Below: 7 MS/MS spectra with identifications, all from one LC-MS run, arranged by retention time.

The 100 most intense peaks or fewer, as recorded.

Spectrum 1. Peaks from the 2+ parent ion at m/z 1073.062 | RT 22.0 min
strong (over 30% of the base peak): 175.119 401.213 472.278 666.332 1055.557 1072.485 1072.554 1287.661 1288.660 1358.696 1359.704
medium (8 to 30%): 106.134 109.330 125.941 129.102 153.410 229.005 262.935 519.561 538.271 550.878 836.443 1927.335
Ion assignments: 175.119 y1 +R, 401.213 y3 +PE, 538.271 y4 +H, 666.332 y5 +Q, 836.443 y7 +AV, 1287.661 y11, 1358.696 y12 +A, 1288.660 y11 isotope, 1359.704 y12 isotope
Hits: {"TKNTTQLASNHIAVQHPER": 0.90}
Modified residues: none; Elemental formula: C90H149N31O30; Explained intensity: 41%; Backbone bonds with an ion: 7 of 18; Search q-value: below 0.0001; Residues the ladder does not order: T1-L7, S9-I12, A13-V14, P17-E18

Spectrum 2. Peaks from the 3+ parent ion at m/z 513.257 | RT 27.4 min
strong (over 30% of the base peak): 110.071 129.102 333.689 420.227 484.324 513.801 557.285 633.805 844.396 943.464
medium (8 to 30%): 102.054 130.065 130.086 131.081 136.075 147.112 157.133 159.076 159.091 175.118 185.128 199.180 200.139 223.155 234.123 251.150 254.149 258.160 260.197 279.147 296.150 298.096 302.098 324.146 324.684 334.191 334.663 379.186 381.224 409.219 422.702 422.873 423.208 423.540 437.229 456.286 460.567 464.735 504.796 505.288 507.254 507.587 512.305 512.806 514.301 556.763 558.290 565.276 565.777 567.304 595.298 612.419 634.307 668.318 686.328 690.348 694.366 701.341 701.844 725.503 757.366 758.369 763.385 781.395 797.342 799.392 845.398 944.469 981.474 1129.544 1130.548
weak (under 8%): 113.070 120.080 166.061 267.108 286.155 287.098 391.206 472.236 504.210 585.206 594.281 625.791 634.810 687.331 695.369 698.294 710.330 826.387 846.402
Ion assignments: 147.112 y1 +K, 260.197 y2 +L, 420.227 y3 +C(+57.02), 557.285 y4 +H, 279.147 y4 2+, 686.328 y5 +E, 757.366 y6 +A, 379.186 y6 2+, 844.396 y7 +S, 422.702 y7 2+, 943.464 y8 +V, 472.236 y8 2+, 1129.544 y9 +W, 565.276 y9 2+, 633.805 y10 2+ +H, 422.873 y10 3+, 690.348 y11 2+ +L, 460.567 y11 3+, 159.076 b2 +GT, 409.219 b4 +LH, 595.298 b5 +W, 694.366 b6 +V, 781.395 b7 +S, 391.206 b7 2+, 981.474 b9 +AE, 129.102 y1-H2O, 130.086 y1-NH3, 668.318 y5-H2O, 334.663 y5-H2O 2+, 826.387 y7-H2O, 556.763 y9-NH3 2+, 254.149 b3-H2O, 763.385 b7-H2O, 131.081 a2, 381.224 a4, 567.304 a5, 507.254 p-H2O 3+, 223.155 internal LH-CO, 251.150 internal LH, 258.160 internal WV-CO, 267.108 internal EH, 286.155 internal WV, 296.150 internal HW-CO, 298.096 internal HC(+57.02), 324.146 internal HW, 437.229 internal LHW, 102.054 E immonium, 110.071 H immonium, 159.091 W immonium, 423.208 y10 3+ isotope, 423.540 y10 3+ 2nd isotope, 507.587 p-H2O 3+ isotope, 558.290 y4 isotope, 565.777 y9 2+ isotope, 634.307 y10 2+ isotope, 634.810 y10 2+ 2nd isotope, 687.331 y5 isotope, 695.369 b6 isotope, 758.369 y6 isotope, 845.398 y7 isotope, 846.402 y7 2nd isotope, 944.469 y8 isotope, 1130.548 y9 isotope
Hits: {"GTLHWVSAEHC(+57.02)LK": 0.99}
Modified residues: carbamidomethylation on C11; Elemental formula: C68H104N20O19S; Explained intensity: 65%; Backbone bonds with an ion: 11 of 12; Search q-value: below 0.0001; Residues the ladder does not order: G1-T2

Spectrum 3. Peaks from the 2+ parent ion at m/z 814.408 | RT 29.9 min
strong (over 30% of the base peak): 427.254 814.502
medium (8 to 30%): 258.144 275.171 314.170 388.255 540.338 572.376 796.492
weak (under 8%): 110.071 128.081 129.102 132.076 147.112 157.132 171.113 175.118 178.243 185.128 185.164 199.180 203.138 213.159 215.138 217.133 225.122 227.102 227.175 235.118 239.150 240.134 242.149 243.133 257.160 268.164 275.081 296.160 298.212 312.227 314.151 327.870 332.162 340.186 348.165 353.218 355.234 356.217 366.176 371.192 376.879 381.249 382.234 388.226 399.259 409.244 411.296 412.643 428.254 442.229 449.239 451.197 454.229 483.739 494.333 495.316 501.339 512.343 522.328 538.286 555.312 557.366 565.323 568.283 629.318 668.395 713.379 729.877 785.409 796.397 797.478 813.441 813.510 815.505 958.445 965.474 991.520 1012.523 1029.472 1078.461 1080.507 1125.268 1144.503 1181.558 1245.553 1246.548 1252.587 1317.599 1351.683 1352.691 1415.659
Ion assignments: 175.118 y1 +R, 629.318 y5, 958.445 y8 +DVD, 1029.472 y9 +A, 1144.503 y10 +D, 1245.553 y11 +T, 1415.659 y13 +VA, 213.159 b2 +VI, 312.227 b3 +V, 785.409 b8, 565.323 y5-CH4SO, 965.474 y9-CH4SO, 1080.507 y10-CH4SO, 1181.558 y11-CH4SO, 1252.587 y12-CH4SO, 185.164 a2, 110.071 H immonium, 1246.548 y11 isotope
Hits: {"VIVATDADVDGM(+15.99)HIR": 0.90}
Modified residues: oxidation on M12; Elemental formula: C68H114N20O24S; Explained intensity: 7%; Backbone bonds with an ion: 9 of 14; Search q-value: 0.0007; Residues the ladder does not order: V1-I2, V9-D10, G11-I14

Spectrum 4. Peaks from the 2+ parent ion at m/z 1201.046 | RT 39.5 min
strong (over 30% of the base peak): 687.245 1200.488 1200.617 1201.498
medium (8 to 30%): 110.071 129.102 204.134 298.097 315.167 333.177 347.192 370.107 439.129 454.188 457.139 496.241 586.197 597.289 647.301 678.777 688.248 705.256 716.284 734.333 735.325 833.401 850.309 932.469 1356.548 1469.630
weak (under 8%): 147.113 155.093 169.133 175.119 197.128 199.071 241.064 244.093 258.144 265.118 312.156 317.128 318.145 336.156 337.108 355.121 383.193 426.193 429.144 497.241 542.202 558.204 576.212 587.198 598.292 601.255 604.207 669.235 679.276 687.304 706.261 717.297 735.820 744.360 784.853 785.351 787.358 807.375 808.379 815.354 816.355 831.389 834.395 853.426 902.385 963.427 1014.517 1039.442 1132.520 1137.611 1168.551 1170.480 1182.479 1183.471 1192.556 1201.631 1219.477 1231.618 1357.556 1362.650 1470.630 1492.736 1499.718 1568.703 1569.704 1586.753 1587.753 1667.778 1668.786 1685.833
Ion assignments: 147.113 y1 +K, 347.192 y3 +AE, 647.301 y6 +GNE, 734.333 y7 +S, 833.401 y8 +V, 932.469 y9 +V, 1231.618 y12 +GEI, 1362.650 y13 +M, 1499.718 y14 +H, 1586.753 y15 +S, 1685.833 y16 +V, 1132.520 y21 2+, 298.097 b2 +HC(+57.02), 355.121 b3 +G, 454.188 b4 +V, 601.255 b5 +F, 716.284 b6 +D, 815.354 b7 +V, 902.385 b8 +S, 1039.442 b9 +H, 1170.480 b10 +M, 1356.548 b12 +GE, 678.777 b12 2+, 1469.630 b13 +I, 735.325 b13 2+, 1568.703 b14 +V, 784.853 b14 2+, 1667.778 b15 +V, 963.427 b18 2+ +SGN, 129.102 y1-H2O, 258.144 y2-H2O, 337.108 b3-H2O, 426.193 a4, 787.358 a7, 317.128 internal C(+57.02)GV, 110.071 H immonium, 679.276 b12 2+ isotope, 785.351 b14 2+ isotope, 816.355 b7 isotope, 1357.556 b12 isotope, 1470.630 b13 isotope, 1569.704 b14 isotope, 1587.753 y15 isotope, 1668.786 b15 isotope
Hits: {"HC(+57.02)GVFDVSHMGEIVVSGNEAEK": 0.99}
Modified residues: carbamidomethylation on C2; Elemental formula: C101H157N29O35S2; Explained intensity: 33%; Backbone bonds with an ion: 18 of 21; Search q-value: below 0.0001; Residues the ladder does not order: G11-E12, G17-N18, A20-E21

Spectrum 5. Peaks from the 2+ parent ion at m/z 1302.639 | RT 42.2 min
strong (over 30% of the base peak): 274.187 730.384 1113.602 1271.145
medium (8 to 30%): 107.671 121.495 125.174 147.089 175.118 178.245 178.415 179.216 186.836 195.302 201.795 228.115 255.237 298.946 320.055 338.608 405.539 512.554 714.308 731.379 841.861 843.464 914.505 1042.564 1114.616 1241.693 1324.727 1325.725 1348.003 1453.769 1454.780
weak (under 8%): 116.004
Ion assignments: 175.118 y1 +R, 274.187 y2 +V, 730.384 y7, 843.464 y8 +I, 914.505 y9 +A, 1042.564 y10 +Q, 1113.602 y11 +A, 1241.693 y12 +K, 714.308 b7, 1324.727 y13-CH4SO, 1453.769 y14-CH4SO, 1325.725 y13-CH4SO isotope, 1454.780 y14-CH4SO isotope
Hits: {"DGIDANQLM(+15.99)LEM(+15.99)KAQAINVGADVR": 0.90}
Modified residues: oxidation on M9 and oxidation on M12; Elemental formula: C107H182N32O39S2; Explained intensity: 57%; Backbone bonds with an ion: 9 of 23; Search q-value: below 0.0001; Residues the ladder does not order: D1-Q7, L8-M12, N18-D22

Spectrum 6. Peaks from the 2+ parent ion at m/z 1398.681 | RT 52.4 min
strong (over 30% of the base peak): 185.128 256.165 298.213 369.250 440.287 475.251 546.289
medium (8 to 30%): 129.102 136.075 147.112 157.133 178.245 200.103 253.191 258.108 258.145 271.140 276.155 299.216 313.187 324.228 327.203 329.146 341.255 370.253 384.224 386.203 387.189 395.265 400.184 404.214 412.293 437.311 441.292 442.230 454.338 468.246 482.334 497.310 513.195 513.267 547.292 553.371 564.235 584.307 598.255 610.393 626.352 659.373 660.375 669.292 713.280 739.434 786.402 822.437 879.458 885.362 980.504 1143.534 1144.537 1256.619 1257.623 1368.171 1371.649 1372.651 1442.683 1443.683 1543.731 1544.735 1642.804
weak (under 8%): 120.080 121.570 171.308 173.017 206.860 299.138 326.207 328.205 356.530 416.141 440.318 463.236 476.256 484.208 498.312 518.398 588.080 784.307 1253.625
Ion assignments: 147.112 y1 +K, 276.155 y2 +E, 404.214 y3 +Q, 475.251 y4 +A, 546.289 y5 +A, 659.373 y6 +I, 822.437 y7 +Y, 879.458 y8 +G, 980.504 y9 +T, 185.128 b2 +AL, 298.213 b3 +I, 369.250 b4 +A, 482.334 b5 +L, 129.102 y1-H2O, 258.145 y2-H2O, 386.203 y3-H2O, 387.189 y3-NH3, 157.133 a2, 341.255 a4, 454.338 a5, 200.103 internal AQ, 256.165 internal IAA, 258.108 internal QE, 271.140 internal AAQ, 329.146 internal AQE, 384.224 internal IAAQ, 400.184 internal AAQE, 416.141 internal ANDD, 136.075 Y immonium, 299.216 b3 isotope, 370.253 b4 isotope, 476.256 y4 isotope, 547.292 y5 isotope, 660.375 y6 isotope
Hits: {"ALIALSGEANDDVTADLM(+15.99)TGYIAAQEK": 0.99}
Modified residues: oxidation on M18; Elemental formula: C119H194N30O45S; Explained intensity: 55%; Backbone bonds with an ion: 13 of 26; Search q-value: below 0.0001; Residues the ladder does not order: A1-L2, S6-M18

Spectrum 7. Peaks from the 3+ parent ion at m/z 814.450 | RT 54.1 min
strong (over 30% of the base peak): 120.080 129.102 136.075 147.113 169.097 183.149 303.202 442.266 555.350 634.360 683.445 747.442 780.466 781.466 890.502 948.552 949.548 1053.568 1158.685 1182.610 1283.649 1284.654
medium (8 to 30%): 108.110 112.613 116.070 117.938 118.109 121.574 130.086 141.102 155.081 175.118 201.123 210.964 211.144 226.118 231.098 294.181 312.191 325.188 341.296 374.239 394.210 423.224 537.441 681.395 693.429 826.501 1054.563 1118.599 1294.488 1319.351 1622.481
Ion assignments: 147.113 y1 +K, 890.502 y8, 1053.568 y9 +Y, 1182.610 y10 +E, 1283.649 y11 +T, 442.266 b4, 555.350 b5 +I, 780.466 b8 +GPA, 948.552 b10 +PA, 1158.685 b12 +PI, 129.102 y1-H2O, 130.086 y1-NH3, 826.501 y8-CH4SO, 226.118 b2-H2O, 325.188 b3-H2O, 294.181 internal PIT-H2O, 312.191 internal PIT, 136.075 Y immonium, 781.466 b8 isotope, 949.548 b10 isotope, 1054.563 y9 isotope, 1284.654 y11 isotope
Hits: {"DKVVIGPAPAPITEYELM(+15.99)IAGIK": 0.90}
Modified residues: oxidation on M18; Elemental formula: C112H185N25O33S; Explained intensity: 54%; Backbone bonds with an ion: 9 of 22; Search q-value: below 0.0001; Residues the ladder does not order: D1-V4, G6-A8, P9-A10, P11-I12, E16-I22

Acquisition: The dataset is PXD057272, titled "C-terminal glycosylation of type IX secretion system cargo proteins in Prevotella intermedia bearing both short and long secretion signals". In terms of species, the sample is from Prevotella intermedia ATCC 25611 = DSM 20706. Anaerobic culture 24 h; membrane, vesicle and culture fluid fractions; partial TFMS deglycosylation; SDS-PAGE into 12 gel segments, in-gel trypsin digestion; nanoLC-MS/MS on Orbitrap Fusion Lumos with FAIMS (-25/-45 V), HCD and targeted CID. Conditions of this sample: strain: ATCC 25611; medium: brain-heart infusion and tryptic soy broth with hemin, vitamin K and cysteine; time: 24 h growth. Protease: trypsin. Instrument = Orbitrap Fusion Lumos.